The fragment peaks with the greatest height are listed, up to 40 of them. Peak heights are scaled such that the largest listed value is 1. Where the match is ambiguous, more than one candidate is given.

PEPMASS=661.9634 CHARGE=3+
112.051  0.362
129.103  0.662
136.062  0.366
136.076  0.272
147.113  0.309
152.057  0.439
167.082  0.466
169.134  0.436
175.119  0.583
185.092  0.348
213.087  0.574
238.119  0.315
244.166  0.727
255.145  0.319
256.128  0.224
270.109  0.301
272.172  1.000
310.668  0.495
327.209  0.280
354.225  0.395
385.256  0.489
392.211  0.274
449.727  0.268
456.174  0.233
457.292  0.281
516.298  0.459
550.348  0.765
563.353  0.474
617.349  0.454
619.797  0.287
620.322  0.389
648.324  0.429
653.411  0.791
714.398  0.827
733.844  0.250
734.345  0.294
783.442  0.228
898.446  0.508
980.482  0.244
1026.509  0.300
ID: KRS(+79.97)PVPDGADS(+79.97)PTMLPR
Probability: 99%
Modifications: phosphorylation on S3 and phosphorylation on S11; Molecular formula: C77H132N24O31P2S; Error: -0.1 ppm; Bond coverage: 7 of 16; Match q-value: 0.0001; Source protein: Zn(2)-C6 fungal-type domain-containing protein (NCU04663, Q7S3B2); Residues: 594-610; Species: Neurospora crassa; Measured neutral mass: 1982.868 Da
Peak identities:
y1+ +R	175.119
y2+ +P	272.172
y3+ +L	385.256
y4+ +M	516.298
y5+ +T	617.349
y6+ +P	714.398
b5+	648.324
y2-NH3+	255.145
y7-H3PO4++	392.211
y8-H3PO4+	898.446
y8-H3PO4++	449.727
y10-H3PO4+	1026.509
y12-H3PO4++	619.797
b3-H3PO4+	354.225
b5-H3PO4+	550.348
int PD-CO	185.092
int PD	213.087
int PDG	270.109
int PDGAD	456.174

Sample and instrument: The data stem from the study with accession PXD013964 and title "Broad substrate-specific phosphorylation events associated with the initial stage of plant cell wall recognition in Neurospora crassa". Source species: Neurospora crassa. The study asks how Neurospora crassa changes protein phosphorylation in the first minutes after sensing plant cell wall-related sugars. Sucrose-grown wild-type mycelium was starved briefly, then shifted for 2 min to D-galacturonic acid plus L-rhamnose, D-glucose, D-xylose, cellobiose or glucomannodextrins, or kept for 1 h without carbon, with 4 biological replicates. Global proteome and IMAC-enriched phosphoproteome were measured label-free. The proteins were cleaved with trypsin. MS/MS acquired on Q Exactive.